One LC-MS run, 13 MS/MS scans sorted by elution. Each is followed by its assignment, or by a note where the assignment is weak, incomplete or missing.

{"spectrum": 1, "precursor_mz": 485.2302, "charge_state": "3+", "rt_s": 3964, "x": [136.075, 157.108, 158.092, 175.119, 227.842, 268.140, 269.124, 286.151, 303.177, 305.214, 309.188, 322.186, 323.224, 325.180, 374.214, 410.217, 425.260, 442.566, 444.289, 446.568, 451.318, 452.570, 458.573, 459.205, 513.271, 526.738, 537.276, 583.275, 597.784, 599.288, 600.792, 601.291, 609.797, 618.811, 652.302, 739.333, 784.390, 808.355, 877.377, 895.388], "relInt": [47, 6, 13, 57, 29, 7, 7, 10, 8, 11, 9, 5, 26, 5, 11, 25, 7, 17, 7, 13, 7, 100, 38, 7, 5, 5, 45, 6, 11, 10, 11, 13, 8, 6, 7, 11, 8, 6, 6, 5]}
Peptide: [TMTpro]-RSS[Phospho]SDYAQR
Reliability: leaning
Also possible: [TMTpro]-RS[Phospho]SSDYAQR (doubtful)
The doubt is over which residue is modified.
Precursor neutral mass: 1452.669 Da
Annotated peaks for the first candidate:
136.075,Y immonium
157.108,y(1)-H2O
158.092,y(1)-NH3
175.119,y(1)
286.151,y(2)-NH3
303.177,y(2)
305.214,cleaved tag
309.188,b(3)-H3PO4^2
374.214,y(3)
410.217,b(5)-H3PO4^2
452.570,parent-H3PO4^3
459.205,b(5)^2
537.276,y(4)
652.302,y(5)
739.333,y(6)
808.355,y(7)-H3PO4
895.388,y(8)-H3PO4

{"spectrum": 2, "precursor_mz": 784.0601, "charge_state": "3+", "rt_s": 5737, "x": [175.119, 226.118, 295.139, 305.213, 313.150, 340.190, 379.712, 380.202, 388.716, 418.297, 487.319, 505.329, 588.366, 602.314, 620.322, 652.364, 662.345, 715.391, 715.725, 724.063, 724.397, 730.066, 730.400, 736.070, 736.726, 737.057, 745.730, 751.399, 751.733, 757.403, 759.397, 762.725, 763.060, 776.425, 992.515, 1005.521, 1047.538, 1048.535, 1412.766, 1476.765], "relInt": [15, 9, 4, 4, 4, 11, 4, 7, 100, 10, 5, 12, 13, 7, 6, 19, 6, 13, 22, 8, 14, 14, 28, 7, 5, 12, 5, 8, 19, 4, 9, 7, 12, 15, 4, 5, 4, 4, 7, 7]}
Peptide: [TMTpro]-LSM[Oxidation]PQSAAVSTT[Phospho]PPHNRR
Reliability: leaning
Also possible: [TMTpro]-LSM[Oxidation]PQS[Phospho]AAVSTTPPHNRR (doubtful); [TMTpro]-LSM[Oxidation]PQSAAVS[Phospho]TTPPHNRR (doubtful)
The doubt is over which residue is modified.
Protein match: Ral GTPase-activating protein subunit beta (RALGAPB, Q86X10) | Precursor neutral mass: 2349.158 Da
Annotated peaks for the first candidate:
175.119,y(1)
226.118,int PQ
295.139,int PQS-H2O
305.213,cleaved tag
313.150,int PQS
340.190,y(5)^2
380.202,y(6)-NH3^2
388.716,y(6)^2
418.297,b(1)
487.319,b(2)-H2O
505.329,b(2)
588.366,b(3)-CH4SO
602.314,int PPHNR
652.364,b(3)
662.345,y(5)-NH3
751.399,parent-H3PO4^3
751.733,parent-H3PO4^3 isotope
759.397,y(6)-NH3
762.725,parent-CH4SO^3
763.060,parent-CH4SO^3 isotope
776.425,y(6)
1047.538,y(9)-H3PO4
1048.535,y(9)-H3PO4 isotope
1476.765,b(12)-H3PO4

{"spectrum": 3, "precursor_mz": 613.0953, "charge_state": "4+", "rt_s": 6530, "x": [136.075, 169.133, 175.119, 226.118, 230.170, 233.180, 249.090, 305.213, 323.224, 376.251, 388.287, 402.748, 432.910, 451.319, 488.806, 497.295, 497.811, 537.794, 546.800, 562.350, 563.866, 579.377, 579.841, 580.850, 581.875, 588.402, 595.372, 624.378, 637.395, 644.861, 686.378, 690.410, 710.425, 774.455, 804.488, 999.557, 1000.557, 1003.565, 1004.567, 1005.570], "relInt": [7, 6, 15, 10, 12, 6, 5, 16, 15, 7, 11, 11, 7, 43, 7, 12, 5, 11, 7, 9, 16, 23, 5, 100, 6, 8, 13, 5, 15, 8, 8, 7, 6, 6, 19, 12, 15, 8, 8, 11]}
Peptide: [TMTpro]-SK[TMTpro]TS[Phospho]PVTQQPQQK[TMTpro]
Reliability: leaning
Also possible: [TMTpro]-S[Phospho]K[TMTpro]TSPVTQQPQQK[TMTpro] (doubtful); [TMTpro]-SK[TMTpro]T[Phospho]SPVTQQPQQK[TMTpro] (doubtful)
The doubt is over which residue is modified.
Protein match: Exonuclease 3'-5' domain-containing protein 2 (EXD2, Q9NVH0) | Precursor neutral mass: 2448.352 Da
Annotated peaks for the first candidate:
305.213,cleaved tag
402.748,y(4)^2
451.319,y(1)
497.811,b(4)-H3PO4^2
537.794,b(4)-H2O^2
546.800,b(4)^2
562.350,y(2)-NH3
579.377,y(2)
644.861,b(6)^2
686.378,b(7)-H2O^2
690.410,y(3)-NH3
710.425,b(8)-H3PO4^2
774.455,b(9)-H3PO4^2
804.488,y(4)

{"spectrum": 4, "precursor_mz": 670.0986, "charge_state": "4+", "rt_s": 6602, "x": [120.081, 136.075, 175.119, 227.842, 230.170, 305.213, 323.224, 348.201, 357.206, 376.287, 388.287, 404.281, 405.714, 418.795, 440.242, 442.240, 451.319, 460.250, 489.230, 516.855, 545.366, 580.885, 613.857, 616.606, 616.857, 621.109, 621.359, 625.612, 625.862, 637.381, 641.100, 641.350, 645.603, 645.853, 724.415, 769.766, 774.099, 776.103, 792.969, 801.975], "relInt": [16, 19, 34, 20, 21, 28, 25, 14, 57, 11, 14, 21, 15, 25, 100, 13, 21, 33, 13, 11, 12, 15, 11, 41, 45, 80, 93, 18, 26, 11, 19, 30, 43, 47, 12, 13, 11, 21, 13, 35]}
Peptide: [TMTpro]-VK[TMTpro]PVGAAGGSST[Phospho]PS[Phospho]PRPSTR
Reliability: tentative
Also possible: [TMTpro]-VK[TMTpro]PVGAAGGS[Phospho]STPS[Phospho]PRPSTR (doubtful); [TMTpro]-VK[TMTpro]PVGAAGGSS[Phospho]TPS[Phospho]PRPSTR (doubtful)
The doubt is over which residue is modified.
Protein match: Killer cell lectin-like receptor subfamily G member 2 (KLRG2, A4D1S0) | Precursor neutral mass: 2676.365 Da
Annotated peaks for the first candidate:
175.119,y(1)
305.213,cleaved tag
348.201,y(6)-H2O^2
357.206,y(6)^2
376.287,a(1)
404.281,b(1)
418.795,b(2)^2
440.242,y(8)-H3PO4^2
442.240,y(4)-H2O
460.250,y(4)
489.230,y(8)^2
516.855,b(4)^2
545.366,b(5)^2
580.885,b(6)^2
645.603,parent-H3PO4^4
645.853,parent-H3PO4^4 isotope
801.975,b(12)-H3PO4^2

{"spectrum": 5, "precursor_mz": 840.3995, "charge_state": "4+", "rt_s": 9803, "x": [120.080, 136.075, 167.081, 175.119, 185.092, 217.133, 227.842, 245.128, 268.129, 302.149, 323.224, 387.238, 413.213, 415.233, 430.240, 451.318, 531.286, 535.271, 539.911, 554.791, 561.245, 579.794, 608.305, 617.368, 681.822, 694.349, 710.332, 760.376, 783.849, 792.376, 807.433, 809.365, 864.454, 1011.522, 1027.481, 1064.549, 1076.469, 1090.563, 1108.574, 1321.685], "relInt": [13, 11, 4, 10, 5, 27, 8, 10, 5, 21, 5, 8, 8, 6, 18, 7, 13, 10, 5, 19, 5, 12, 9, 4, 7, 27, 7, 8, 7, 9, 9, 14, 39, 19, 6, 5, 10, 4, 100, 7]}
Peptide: [TMTpro]-SRS[Phospho]VSSVAGM[Oxidation]GM[Oxidation]DPSTAGGVPFGLYTPASR
Reliability: doubtful
Also possible: [TMTpro]-SRSVSS[Phospho]VAGM[Oxidation]GM[Oxidation]DPSTAGGVPFGLYTPASR (doubtful); [TMTpro]-S[Phospho]RSVSSVAGM[Oxidation]GM[Oxidation]DPSTAGGVPFGLYTPASR (doubtful); [TMTpro]-SRSVS[Phospho]SVAGM[Oxidation]GM[Oxidation]DPSTAGGVPFGLYTPASR (doubtful)
The doubt is over which residue is modified.
Protein match: E3 ubiquitin-protein ligase ZNRF1 (ZNRF1, Q8ND25) | Precursor neutral mass: 3357.569 Da
Annotated peaks for the first candidate:
120.080,F immonium
136.075,Y immonium
167.081,int PS-H2O
175.119,y(1)
185.092,int PS
217.133,int PF-CO
245.128,int PF
302.149,int PFG
413.213,y(4)-NH3
415.233,int PFGL
430.240,y(4)
531.286,y(5)
535.271,b(7)-H2O^2
554.791,y(10)^2
579.794,b(8)^2
608.305,b(9)^2
617.368,b(3)-H3PO4
681.822,b(10)^2
694.349,y(6)
710.332,b(11)^2
783.849,b(12)^2
792.376,b(13)-H3PO4^2
807.433,y(7)
864.454,y(8)
1011.522,y(9)
1027.481,b(19)-H3PO4^2
1076.469,b(19)^2
1090.563,y(10)-H2O
1108.574,y(10)
1321.685,y(13)

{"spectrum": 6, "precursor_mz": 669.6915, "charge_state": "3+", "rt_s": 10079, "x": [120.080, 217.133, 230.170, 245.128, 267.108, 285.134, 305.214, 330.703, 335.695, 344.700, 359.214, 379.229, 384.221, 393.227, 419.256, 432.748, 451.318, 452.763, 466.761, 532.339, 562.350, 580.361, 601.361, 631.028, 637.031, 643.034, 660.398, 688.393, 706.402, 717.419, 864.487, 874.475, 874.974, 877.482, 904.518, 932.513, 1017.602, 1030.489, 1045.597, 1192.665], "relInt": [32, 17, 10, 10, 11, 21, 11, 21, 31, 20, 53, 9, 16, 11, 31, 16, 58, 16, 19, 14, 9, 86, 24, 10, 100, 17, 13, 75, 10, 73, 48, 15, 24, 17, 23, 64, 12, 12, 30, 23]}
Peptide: [TMTpro]-NLS[Phospho]SPFIFHEK[TMTpro]
Reliability: tentative
Also possible: [TMTpro]-NLSS[Phospho]PFIFHEK[TMTpro] (tentative)
The doubt is over which residue is modified.
Protein match: Cationic amino acid transporter 2 (SLC7A2, P52569) | Precursor neutral mass: 2006.053 Da
Annotated peaks for the first candidate:
120.080,F immonium
217.133,int PF-CO
245.128,int PF
267.108,int HE
285.134,int FH
305.214,cleaved tag
359.214,y(3)^2
419.256,b(1)
432.748,y(4)^2
451.318,y(1)
532.339,b(2)
562.350,y(2)-H2O
580.361,y(2)
601.361,b(3)-H3PO4
637.031,parent-H3PO4^3
688.393,b(4)-H3PO4
717.419,y(3)
864.487,y(4)
932.513,b(6)-H3PO4
1030.489,b(6)
1045.597,b(7)-H3PO4
1192.665,b(8)-H3PO4

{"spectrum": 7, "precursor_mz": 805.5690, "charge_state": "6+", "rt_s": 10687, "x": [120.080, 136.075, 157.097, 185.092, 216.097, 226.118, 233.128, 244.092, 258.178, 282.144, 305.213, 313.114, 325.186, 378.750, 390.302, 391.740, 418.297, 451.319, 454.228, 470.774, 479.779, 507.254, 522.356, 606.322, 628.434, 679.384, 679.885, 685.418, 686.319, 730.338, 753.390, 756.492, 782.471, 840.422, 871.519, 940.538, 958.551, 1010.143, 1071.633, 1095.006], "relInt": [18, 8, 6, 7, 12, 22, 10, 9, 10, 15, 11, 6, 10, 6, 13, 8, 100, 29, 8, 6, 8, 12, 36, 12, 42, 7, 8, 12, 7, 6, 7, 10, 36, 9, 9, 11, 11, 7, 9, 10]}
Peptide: [TMTpro]-IPIQDSLSQAQTSQPPSPQVFSPGSSNSRPPS[Phospho]PM[Oxidation]DPYAK[TMTpro]
Reliability: doubtful
Also possible: [TMTpro]-IPIQDSLSQAQTSQPPSPQVFS[Phospho]PGSSNSRPPSPM[Oxidation]DPYAK[TMTpro] (doubtful); [TMTpro]-IPIQDSLSQAQTSQPPS[Phospho]PQVFSPGSSNSRPPSPM[Oxidation]DPYAK[TMTpro] (doubtful); [TMTpro]-IPIQDSLSQAQTSQPPSPQVFSPGSSNS[Phospho]RPPSPM[Oxidation]DPYAK[TMTpro] (doubtful)
The doubt is over which residue is modified.
Precursor neutral mass: 4827.370 Da
Annotated peaks for the first candidate:
120.080,F immonium
136.075,Y immonium
157.097,int PS-CO
185.092,int PS
216.097,int SQ
226.118,int QP
244.092,int QD
282.144,int PPS
305.213,cleaved tag
325.186,int PQV
390.302,a(1)
391.740,y(4)^2
418.297,b(1)
451.319,y(1)
454.228,int PIQD
507.254,int PPSPQ
522.356,y(2)
606.322,int PPSPQV
628.434,b(3)
685.418,y(3)
756.492,b(4)
782.471,y(4)
871.519,b(5)
940.538,b(6)-H2O
958.551,b(6)
1071.633,b(7)

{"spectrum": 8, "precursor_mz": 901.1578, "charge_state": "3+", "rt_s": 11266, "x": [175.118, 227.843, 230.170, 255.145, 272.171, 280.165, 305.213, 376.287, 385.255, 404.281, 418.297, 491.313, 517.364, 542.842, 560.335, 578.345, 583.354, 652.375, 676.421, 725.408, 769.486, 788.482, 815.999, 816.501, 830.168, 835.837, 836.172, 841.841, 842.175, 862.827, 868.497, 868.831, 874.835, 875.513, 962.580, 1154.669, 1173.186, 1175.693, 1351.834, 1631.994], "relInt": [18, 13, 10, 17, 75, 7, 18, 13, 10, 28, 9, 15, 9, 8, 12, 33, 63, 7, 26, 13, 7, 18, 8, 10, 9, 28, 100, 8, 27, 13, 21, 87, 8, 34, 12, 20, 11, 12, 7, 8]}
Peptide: [TMTpro]-VSSPLSPLS[Phospho]PGIK[TMTpro]S[Phospho]PTIPR
Reliability: confident
Also possible: none
Mods: a TMTpro tag on the N-terminus, phosphorylation on S9, a TMTpro tag on K13 and phosphorylation on S14 | Monoisotopic mass: 2700.4514 Da | Protein match: CTTNBP2 N-terminal-like protein (CTTNBP2NL, Q9P2B4) | Precursor neutral mass: 2700.452 Da
Annotated peaks:
175.118,y(1)
255.145,y(2)-NH3
272.171,y(2)
305.213,cleaved tag
376.287,a(1)
385.255,y(3)
404.281,b(1)
491.313,b(2)
542.842,y(7)-H3PO4^2
560.335,b(3)-H2O
578.345,b(3)
583.354,y(5)
652.375,y(6)-H3PO4
676.421,y(10)-H3PO4^2
725.408,y(10)^2
788.482,b(5)
868.497,parent-H3PO4^3
875.513,b(6)
1154.669,b(9)-H3PO4
1351.834,y(10)-H3PO4

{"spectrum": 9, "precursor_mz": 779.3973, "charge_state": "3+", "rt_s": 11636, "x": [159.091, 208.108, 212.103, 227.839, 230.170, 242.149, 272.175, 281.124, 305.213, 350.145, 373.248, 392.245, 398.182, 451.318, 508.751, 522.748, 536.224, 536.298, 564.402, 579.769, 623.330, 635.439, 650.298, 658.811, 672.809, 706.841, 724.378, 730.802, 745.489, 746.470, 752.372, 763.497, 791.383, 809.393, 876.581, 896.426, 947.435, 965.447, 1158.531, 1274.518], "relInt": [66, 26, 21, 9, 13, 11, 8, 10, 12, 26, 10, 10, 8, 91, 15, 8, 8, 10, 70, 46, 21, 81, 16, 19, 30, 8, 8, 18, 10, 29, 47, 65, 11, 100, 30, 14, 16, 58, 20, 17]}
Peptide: [TMTpro]-SSGSEGSS[Phospho]PNWLQALK[TMTpro]
Reliability: confident
Also possible: none
Mods: a TMTpro tag on the N-terminus, phosphorylation on S8 and a TMTpro tag on K16 | Monoisotopic mass: 2335.1706 Da | Protein match: 182 kDa tankyrase-1-binding protein (TNKS1BP1, Q9C0C2) | Precursor neutral mass: 2335.170 Da
Annotated peaks:
159.091,W immonium
212.103,int PN
242.149,int LQ
305.213,cleaved tag
392.245,b(1)
398.182,int PNW
451.318,y(1)
536.298,b(3)
564.402,y(2)
623.330,b(4)
635.439,y(3)
724.378,a(5)
745.489,y(4)-H2O
746.470,y(4)-NH3
752.372,b(5)
763.497,y(4)
791.383,b(6)-H2O
809.393,b(6)
876.581,y(5)
896.426,b(7)
965.447,b(8)-H3PO4
1274.518,b(10)

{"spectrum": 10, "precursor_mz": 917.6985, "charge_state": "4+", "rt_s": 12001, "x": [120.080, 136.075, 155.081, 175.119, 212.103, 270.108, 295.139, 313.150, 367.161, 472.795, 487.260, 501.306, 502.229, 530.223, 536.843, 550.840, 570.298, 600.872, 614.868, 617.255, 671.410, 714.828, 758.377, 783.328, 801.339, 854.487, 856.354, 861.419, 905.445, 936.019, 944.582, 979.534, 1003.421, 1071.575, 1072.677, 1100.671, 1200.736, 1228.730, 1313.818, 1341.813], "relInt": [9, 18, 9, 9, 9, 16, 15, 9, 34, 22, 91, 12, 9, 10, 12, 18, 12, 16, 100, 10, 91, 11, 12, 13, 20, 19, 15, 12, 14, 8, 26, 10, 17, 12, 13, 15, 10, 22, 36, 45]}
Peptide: [TMTpro]-RVVLGDGVQLPPGDYSTT[Phospho]PGGTLFSTT[Phospho]PGGTR
Reliability: leaning
Also possible: [TMTpro]-RVVLGDGVQLPPGDYST[Phospho]TPGGTLFSTT[Phospho]PGGTR (doubtful)
The doubt is over which residue is modified.
Precursor neutral mass: 3666.765 Da
Annotated peaks for the first candidate:
120.080,F immonium
136.075,Y immonium
155.081,int PG
175.119,y(1)
212.103,int PGG
270.108,int PGD
313.150,int PGGT
367.161,int PPGD
472.795,b(6)^2
487.260,y(5)
501.306,b(7)^2
530.223,int PPGDY
550.840,b(8)^2
570.298,y(6)-H3PO4
614.868,b(9)^2
617.255,int PPGDYS
671.410,b(10)^2
714.828,y(14)^2
758.377,y(8)-H3PO4
854.487,b(14)^2
856.354,y(8)
905.445,y(9)-H3PO4
936.019,b(15)^2
944.582,b(6)
979.534,b(16)^2
1003.421,y(9)
1071.575,b(18)-H3PO4^2
1072.677,a(8)
1100.671,b(8)
1200.736,a(9)
1228.730,b(9)
1313.818,a(10)
1341.813,b(10)

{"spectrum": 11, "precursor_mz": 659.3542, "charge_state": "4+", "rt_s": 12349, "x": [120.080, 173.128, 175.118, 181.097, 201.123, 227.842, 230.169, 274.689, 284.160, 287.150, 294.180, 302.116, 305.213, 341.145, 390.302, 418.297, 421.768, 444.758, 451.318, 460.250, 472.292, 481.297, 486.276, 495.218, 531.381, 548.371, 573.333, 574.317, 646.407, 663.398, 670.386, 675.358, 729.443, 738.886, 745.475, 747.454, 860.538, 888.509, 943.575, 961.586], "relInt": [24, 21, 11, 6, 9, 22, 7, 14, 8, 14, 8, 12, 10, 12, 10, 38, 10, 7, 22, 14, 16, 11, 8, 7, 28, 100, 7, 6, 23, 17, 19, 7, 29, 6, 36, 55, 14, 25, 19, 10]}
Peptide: [TMTpro]-ILESITVSSLM[Oxidation]AT[Phospho]PQDPK[TMTpro]
Reliability: fairly confident
Also possible: [TMTpro]-ILESITVSS[Phospho]LM[Oxidation]ATPQDPK[TMTpro] (doubtful); [TMTpro]-ILESITVS[Phospho]SLM[Oxidation]ATPQDPK[TMTpro] (doubtful)
The doubt is over which residue is modified.
Mods: a TMTpro tag on the N-terminus, oxidation on M11, phosphorylation on T13 and a TMTpro tag on K18 | Monoisotopic mass: 2633.3884 Da | Protein match: Inner centromere protein (INCENP, Q9NQS7) | Precursor neutral mass: 2633.388 Da
Annotated peaks for the first candidate:
173.128,int SI-CO
201.123,int SI
274.689,y(2)^2
305.213,cleaved tag
341.145,int PQD
390.302,a(1)
418.297,b(1)
444.758,y(5)^2
451.318,y(1)
486.276,y(6)-H3PO4^2
531.381,b(2)
548.371,y(2)
663.398,y(3)
729.443,b(4)-H2O
738.886,y(11)-H3PO4^2
747.454,b(4)
860.538,b(5)
888.509,y(5)
943.575,b(6)-H2O
961.586,b(6)

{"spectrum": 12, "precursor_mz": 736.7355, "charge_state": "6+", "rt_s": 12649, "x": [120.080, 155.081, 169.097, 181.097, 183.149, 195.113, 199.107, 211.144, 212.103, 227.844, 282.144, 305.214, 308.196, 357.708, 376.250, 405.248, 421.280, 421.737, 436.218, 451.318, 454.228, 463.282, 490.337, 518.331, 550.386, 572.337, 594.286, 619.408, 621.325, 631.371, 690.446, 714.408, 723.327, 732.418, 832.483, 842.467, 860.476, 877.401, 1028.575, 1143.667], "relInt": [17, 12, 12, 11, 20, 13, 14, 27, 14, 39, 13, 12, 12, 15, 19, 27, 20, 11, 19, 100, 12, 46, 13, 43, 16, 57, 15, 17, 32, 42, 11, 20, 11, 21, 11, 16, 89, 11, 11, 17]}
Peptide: [TMTpro]-ASPATQPPPLLPPSATGPDATVGGPAPTPLLPPSATAS[Phospho]VK[TMTpro]
Reliability: fairly confident
Also possible: none
Mods: a TMTpro tag on the N-terminus, phosphorylation on S38 and a TMTpro tag on K40 | Monoisotopic mass: 4414.3686 Da | Protein match: KH domain-containing, RNA-binding, signal transduction-associated protein 1 (KHDRBS1, Q07666) | Precursor neutral mass: 4414.369 Da
Annotated peaks:
155.081,int GP
169.097,int PA
181.097,int PT-H2O
183.149,int PL-CO
195.113,int PP
199.107,int PT
211.144,int PL
212.103,int GGP
282.144,int PPS
305.214,cleaved tag
308.196,int PPL
376.250,b(1)
405.248,int PPPL
421.280,int PPLL
451.318,y(1)
454.228,int PPSAT
463.282,b(2)
518.331,int PPPLL
550.386,y(2)
572.337,y(9)-H3PO4^2
619.408,y(3)-H3PO4
621.325,y(9)^2
631.371,b(4)
690.446,y(4)-H3PO4
714.408,b(5)-H2O
732.418,b(5)
832.483,a(6)
842.467,b(6)-H2O
860.476,b(6)
1143.667,y(9)-H3PO4

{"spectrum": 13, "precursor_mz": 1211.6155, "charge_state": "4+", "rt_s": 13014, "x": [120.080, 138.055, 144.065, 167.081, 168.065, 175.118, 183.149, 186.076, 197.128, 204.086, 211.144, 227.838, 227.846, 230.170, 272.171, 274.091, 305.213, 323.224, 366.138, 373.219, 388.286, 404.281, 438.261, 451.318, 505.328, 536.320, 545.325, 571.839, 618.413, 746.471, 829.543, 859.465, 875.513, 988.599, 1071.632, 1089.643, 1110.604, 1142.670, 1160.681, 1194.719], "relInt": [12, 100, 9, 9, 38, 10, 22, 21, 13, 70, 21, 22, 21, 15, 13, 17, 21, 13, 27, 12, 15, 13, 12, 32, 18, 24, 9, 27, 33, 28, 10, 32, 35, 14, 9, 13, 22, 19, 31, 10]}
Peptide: [TMTpro]-VTIQELTAPLLTTAQAK[TMTpro]PGETQEEETNS[Phospho]GEEPFIETPR
Reliability: tentative
Also possible: [TMTpro]-VTIQELTAPLLTTAQAK[TMTpro]PGETQEEET[Phospho]NSGEEPFIETPR (doubtful); [TMTpro]-VTIQELTAPLLTTAQAK[TMTpro]PGET[Phospho]QEEETNSGEEPFIETPR (doubtful)
The doubt is over which residue is modified.
Protein match: Beclin-1 (BECN1, Q14457) | Precursor neutral mass: 4842.433 Da
Annotated peaks for the first candidate:
120.080,F immonium
175.118,y(1)
272.171,y(2)
305.213,cleaved tag
373.219,y(3)
404.281,b(1)
505.328,b(2)
618.413,b(3)
746.471,b(4)
859.465,y(7)
875.513,b(5)
988.599,b(6)
1071.632,b(7)-H2O
1089.643,b(7)
1142.670,b(8)-H2O
1160.681,b(8)
1194.719,b(17)^2

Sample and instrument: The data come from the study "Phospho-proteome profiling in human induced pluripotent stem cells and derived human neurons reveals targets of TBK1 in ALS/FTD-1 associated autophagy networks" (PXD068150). The specimen is from Homo sapiens. The sample: method: TMTpro 18-plex, Orbitrap HCD MS2. The digest was prepared with trypsin. Fragmentation used: HCD.